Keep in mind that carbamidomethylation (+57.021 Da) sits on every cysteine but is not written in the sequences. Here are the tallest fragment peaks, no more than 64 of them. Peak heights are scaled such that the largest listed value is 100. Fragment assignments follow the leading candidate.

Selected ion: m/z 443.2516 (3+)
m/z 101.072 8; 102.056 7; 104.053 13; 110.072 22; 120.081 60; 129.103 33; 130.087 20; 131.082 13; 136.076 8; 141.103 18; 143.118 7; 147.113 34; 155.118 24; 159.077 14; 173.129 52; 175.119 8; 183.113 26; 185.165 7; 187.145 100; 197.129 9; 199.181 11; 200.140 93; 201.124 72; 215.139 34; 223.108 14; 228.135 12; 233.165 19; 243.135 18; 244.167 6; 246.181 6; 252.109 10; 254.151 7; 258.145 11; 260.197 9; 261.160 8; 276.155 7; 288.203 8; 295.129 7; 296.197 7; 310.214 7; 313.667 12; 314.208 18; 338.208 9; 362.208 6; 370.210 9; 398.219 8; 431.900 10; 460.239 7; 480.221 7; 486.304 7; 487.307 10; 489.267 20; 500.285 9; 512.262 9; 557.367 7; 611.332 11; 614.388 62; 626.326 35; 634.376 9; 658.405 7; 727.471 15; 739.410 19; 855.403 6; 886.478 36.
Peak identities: 147.113 -> y1; 276.155 -> y2; 489.267 -> y4; 626.326 -> y5; 313.667 -> y5++; 739.410 -> y6; 370.210 -> y6++; 886.478 -> y7; 500.285 -> y8++; 228.135 -> b2; 129.103 -> y1-H2O; 130.087 -> y1-NH3; 258.145 -> y2-H2O; 200.140 -> a2; 362.208 -> internal TIF; 398.219 -> internal FLH; 480.221 -> internal HNVE; 512.262 -> internal FLHN; 102.056 -> imm E; 110.072 -> imm H; 120.081 -> imm F
ID: NITIFLHNVEK - 99%
Molecular formula: C61H98N16O17
Theoretical neutral mass: 1326.7296 Da
Mass error: +2.5 ppm
Share of listed intensity explained: 39%
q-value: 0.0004
Neutral mass: 1326.733 Da

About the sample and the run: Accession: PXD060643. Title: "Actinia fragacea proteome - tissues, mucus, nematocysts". Derived from Actinia fragacea. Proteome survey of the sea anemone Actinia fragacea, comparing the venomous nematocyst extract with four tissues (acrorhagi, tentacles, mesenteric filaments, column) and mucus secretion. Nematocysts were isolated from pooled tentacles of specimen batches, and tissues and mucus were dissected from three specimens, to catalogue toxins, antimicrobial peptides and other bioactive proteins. Sample details: extract: SDT buffer protein extract, trypsin digest. The peptides result from digestion with trypsin. Recorded with HCD fragmentation (instrument: Q Exactive HF).